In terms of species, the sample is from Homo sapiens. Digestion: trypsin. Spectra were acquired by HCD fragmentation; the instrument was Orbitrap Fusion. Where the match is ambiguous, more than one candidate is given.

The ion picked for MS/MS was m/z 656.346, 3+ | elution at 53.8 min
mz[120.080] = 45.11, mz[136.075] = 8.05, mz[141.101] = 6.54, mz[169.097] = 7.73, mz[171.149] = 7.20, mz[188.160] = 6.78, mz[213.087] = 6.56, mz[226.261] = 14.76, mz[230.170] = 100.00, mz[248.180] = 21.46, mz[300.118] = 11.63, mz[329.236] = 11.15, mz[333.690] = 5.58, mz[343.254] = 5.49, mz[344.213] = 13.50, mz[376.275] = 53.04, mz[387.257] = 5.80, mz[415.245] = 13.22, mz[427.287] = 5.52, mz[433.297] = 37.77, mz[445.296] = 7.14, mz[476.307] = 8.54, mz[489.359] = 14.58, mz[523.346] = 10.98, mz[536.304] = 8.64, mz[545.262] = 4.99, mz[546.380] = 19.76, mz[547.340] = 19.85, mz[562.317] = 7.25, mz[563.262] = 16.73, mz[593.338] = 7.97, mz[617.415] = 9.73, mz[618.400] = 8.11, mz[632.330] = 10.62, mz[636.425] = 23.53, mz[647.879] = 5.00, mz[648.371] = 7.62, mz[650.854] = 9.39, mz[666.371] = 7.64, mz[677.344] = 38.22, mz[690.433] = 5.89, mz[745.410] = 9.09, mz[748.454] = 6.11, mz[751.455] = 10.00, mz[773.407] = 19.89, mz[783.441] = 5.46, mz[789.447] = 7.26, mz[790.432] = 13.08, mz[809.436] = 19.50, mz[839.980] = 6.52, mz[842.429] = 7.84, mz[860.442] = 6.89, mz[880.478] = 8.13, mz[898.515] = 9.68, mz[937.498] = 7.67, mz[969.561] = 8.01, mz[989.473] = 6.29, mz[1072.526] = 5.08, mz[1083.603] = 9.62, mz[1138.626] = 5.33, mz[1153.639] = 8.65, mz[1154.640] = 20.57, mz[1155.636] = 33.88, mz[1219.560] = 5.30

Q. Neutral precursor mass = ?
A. Computed: 1966.016 Da. Method: (m/z − 1.00728) × 3.

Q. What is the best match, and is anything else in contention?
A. (tmt)-DMSPLSETEMALGK(tmt) [99%]

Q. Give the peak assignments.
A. 376.275 = y1, 433.297 = y2, 546.380 = y3, 617.415 = y4, 748.454 = y5, 563.262 = b3, 773.407 = b5, 860.442 = b6, 989.473 = b7, 1219.560 = b9, 545.262 = b3-H2O, 842.429 = b6-H2O, 1072.526 = b8-H2O, 745.410 = a5, 230.170 = whole tag

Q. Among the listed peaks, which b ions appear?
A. b3, b5, b6, b7 and b9.